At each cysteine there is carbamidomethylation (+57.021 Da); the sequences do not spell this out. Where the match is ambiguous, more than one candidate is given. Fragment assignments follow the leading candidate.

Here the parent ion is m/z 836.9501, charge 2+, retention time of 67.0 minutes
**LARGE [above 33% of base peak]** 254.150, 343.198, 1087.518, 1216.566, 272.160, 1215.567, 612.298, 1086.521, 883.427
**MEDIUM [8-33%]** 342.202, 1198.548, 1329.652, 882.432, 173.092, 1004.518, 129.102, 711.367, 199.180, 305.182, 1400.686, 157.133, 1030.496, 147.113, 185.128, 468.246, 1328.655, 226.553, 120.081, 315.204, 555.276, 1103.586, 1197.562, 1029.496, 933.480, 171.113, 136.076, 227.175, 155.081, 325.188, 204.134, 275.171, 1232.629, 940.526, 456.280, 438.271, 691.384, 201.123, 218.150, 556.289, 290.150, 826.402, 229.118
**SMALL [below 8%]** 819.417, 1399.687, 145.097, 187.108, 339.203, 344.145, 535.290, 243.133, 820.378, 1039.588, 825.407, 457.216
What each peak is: y1 at 147.11 | y2 at 204.13 | y3 at 275.17 | y5 at 535.29 | y7 at 691.38 | y9 at 933.48 | y10 at 1004.52 | y11 at 1103.59 | y12 at 1232.63 | b2 at 227.18 | b3 at 342.20 | y1-H2O at 129.10 | y2-NH3 at 187.11 | y10-CH4SO at 940.53 | y11-CH4SO at 1039.59 | a2 at 199.18
First choice: ILDVEVANQGVM(+15.99)IAGK
Reliability: 0.90
Could also be: none found
PTMs: oxidation on M12
Calculated monoisotopic mass: 1671.8866 Da
Mass error: -0.5 ppm
Share of listed intensity explained: 17%
Cleavages seen: 11 of 15
Source protein: Acetamidase/formamidase (Ferpe_0150, H9U9W0)
Position in protein: 81-96
Organism: Fervidobacterium pennivorans
Observed mass: 1671.886 Da
Residues whose order the peaks leave open: N8-Q9, G10-V11, M12-I13

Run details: The sample was taken from Fervidobacterium pennivorans DSM 9078. Experimental condition: strain: DSM 9078; genome: CP003260. The proteins had been digested by trypsin. The mass spectrometer used for acquisition was Orbitrap Exploris 480.